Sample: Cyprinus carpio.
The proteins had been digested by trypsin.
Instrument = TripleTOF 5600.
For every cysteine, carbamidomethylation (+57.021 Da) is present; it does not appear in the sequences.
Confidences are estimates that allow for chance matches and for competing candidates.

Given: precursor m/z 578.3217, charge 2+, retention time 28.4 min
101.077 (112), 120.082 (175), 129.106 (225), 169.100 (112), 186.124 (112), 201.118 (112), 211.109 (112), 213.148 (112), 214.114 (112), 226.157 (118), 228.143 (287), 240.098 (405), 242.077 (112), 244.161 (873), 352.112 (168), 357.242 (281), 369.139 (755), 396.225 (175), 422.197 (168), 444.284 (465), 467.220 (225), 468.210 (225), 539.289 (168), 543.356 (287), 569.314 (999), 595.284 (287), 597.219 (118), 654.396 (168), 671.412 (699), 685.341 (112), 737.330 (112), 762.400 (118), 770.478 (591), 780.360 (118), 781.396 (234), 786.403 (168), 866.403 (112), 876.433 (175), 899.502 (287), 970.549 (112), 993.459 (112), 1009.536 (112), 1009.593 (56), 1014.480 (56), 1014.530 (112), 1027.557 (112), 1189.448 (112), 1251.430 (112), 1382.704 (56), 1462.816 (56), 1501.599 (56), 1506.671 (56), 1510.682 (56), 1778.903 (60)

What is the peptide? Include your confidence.
1. QQEVQVSLPK (0.99)

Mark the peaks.
226.157 → y2-H2O+
240.098 → b2-NH3+
244.161 → y2+
369.139 → b3-NH3+
444.284 → y4+
467.220 → b4-H2O+
468.210 → b4-NH3+
543.356 → y5+
569.314 → parent-H2O++
595.284 → b5-H2O+
671.412 → y6+
770.478 → y7+
781.396 → b7-H2O+
899.502 → y8+
1009.536 → b9+